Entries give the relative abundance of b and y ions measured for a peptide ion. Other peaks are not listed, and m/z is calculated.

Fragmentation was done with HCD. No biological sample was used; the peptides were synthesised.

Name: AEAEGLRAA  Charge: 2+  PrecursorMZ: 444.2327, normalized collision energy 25
161.09|2 y2
201.09|63 b2
272.12|13 b3
317.19|7 y3
344.19|7 y7++
399.71|2 b8++
401.17|4 b4
408.71|1 y8++
430.28|4 y4
487.30|42 y5
616.34|32 y6
687.38|100 y7
727.37|2 b7
798.41|3 b8
816.42|3 y8

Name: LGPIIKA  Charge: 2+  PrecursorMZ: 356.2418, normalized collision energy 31
171.11|25 b2
218.15|100 y2
268.17|78 b3
271.19|92 y5++
299.70|4 y6++
331.23|60 y3
381.25|16 b4
444.32|36 y4
541.37|21 y5
598.39|31 y6

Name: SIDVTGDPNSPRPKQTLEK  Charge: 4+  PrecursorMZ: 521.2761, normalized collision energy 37
147.11|12 y1
201.12|29 b2
276.16|12 y2
316.15|30 b3
389.24|5 y3
415.22|2 b4
465.60|10 y12+++
490.29|7 y4
548.83|7 y9++
592.34|13 y10++
618.35|3 y5
649.36|14 y11++
697.89|100 y12++
755.40|6 y13++
783.92|16 y14++
834.44|23 y15++
843.49|3 y7
1096.65|4 y9
1183.68|3 y10
1297.72|2 y11
1394.78|1 y12

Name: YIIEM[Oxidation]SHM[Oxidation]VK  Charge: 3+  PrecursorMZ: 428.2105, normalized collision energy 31
147.11|43 y1
246.18|8 y2
277.15|42 b2
382.68|40 y6++
393.22|22 y3
447.20|56 y7++
503.74|100 y8++
530.28|27 y4
560.28|19 y9++
617.31|52 y5
764.34|48 y6
893.39|68 y7
1006.47|5 y8

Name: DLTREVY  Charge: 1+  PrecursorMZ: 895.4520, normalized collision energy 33
182.08|3 y1
229.12|15 b2
330.17|9 b3
410.19|1 y3
486.27|23 b4
566.29|7 y4
615.31|23 b5
667.34|8 y5
714.38|21 b6
780.43|100 y6

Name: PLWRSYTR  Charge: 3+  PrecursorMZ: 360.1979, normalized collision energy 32
175.12|38 y1
211.14|5 b2
276.17|5 y2
341.69|7 y5++
434.72|63 y6++
439.23|5 y3
491.27|100 y7++
526.26|25 y4
640.36|3 b5

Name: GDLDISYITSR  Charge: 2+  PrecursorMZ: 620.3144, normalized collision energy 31
173.06|7 b2
175.12|3 y1
262.15|4 y2
286.14|12 b3
363.20|12 y3
401.17|25 b4
476.28|14 y4
514.25|4 b5
639.35|25 y5
726.38|100 y6
839.46|34 y7
954.49|38 y8
1067.57|3 y9

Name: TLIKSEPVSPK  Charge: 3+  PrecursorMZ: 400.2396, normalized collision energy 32
147.11|21 y1
215.14|36 b2
244.17|100 y2
264.16|22 y5++
328.22|3 b3
331.20|73 y3
430.27|23 y4
436.25|49 y8++
456.32|1 b4
492.79|12 y9++
527.32|77 y5
543.35|4 b5
549.33|4 y10++
656.36|10 y6
672.39|8 b6
743.39|95 y7
871.49|24 y8

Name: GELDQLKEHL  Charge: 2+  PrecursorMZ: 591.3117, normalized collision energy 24
132.10|8 y1
187.07|29 b2
269.16|20 y2
300.16|13 b3
384.22|6 y6++
398.20|11 y3
415.18|12 b4
441.74|22 y7++
498.28|92 y8++
525.76|100 b9++
543.24|8 b5
562.80|11 y9++
639.38|24 y5
656.33|13 b6
767.44|18 y6
784.42|3 b7
882.47|41 y7
913.46|20 b8
995.55|18 y8
1050.52|8 b9

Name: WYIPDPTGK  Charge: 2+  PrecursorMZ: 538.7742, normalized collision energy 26
204.13|2 y2
307.66|3 y6++
350.15|70 b2
364.20|3 y7++
402.23|35 y4
463.23|11 b3
517.26|3 y5
614.31|100 y6
727.40|50 y7
890.46|18 y8

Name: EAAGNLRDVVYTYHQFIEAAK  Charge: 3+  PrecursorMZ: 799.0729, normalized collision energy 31
147.11|100 y1
201.09|29 b2
218.15|64 y2
289.19|64 y3
418.23|43 y4
463.74|29 b9++
472.25|93 y8++
513.27|14 b10++
531.31|21 y5
553.79|21 y9++
594.80|14 b11++
604.31|29 y10++
645.33|14 b12++
678.38|64 y6
685.84|29 y11++
795.39|50 b14++
806.44|93 y7
827.40|29 b8
859.42|93 b15++
926.47|50 b9
932.95|71 b16++
943.50|100 y8
989.49|50 b17++
1025.54|93 b10
1054.02|71 b18++
1062.55|21 y18++
1089.53|50 b19++
1098.07|29 y19++
1106.56|36 y9
1125.05|29 b20++
1133.58|14 y20++
1188.60|29 b11
1207.61|29 y10
1289.65|29 b12
1370.67|21 y11
1452.71|43 b13

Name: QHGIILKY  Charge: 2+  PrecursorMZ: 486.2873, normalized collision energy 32
182.08|77 y1
266.12|24 b2
310.18|100 y2
323.15|20 b3
395.75|21 b7++
422.26|23 y7++
423.26|23 y3
436.23|25 b4
536.34|14 y4
549.31|41 b5
649.43|3 y5
662.40|30 b6
706.45|21 y6
790.49|3 b7
843.51|3 y7

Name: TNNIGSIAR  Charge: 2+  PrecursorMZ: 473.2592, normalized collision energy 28
175.12|13 y1
216.10|32 b2
246.16|5 y2
330.14|24 b3
359.24|5 y3
443.22|5 b4
446.27|10 y4
503.29|100 y5
616.38|26 y6
730.42|47 y7
844.46|3 y8

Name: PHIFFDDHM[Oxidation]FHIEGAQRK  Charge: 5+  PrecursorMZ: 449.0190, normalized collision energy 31
147.11|5 y1
216.14|1 y3++
235.12|100 b2
251.66|1 y4++
267.82|2 y7+++
280.17|8 y5++
303.21|4 y2
313.51|3 y8+++
344.69|8 y6++
348.20|21 b3
362.53|2 y9+++
401.23|14 y7++
431.27|3 y3
457.23|4 y11+++
469.76|8 y8++
495.27|11 b4
495.57|4 y12+++
502.31|4 y4
505.23|5 b8++
533.92|6 y13+++
543.30|5 y9++
559.33|40 y5
578.75|1 b9++
582.94|6 y14+++
616.81|5 y10++
631.96|2 y15+++
642.34|2 b5
685.34|3 y11++
688.37|40 y6
742.86|2 y12++
757.37|2 b6
800.37|3 y13++
801.46|10 y7
872.39|2 b7
938.52|3 y8
1085.59|2 y9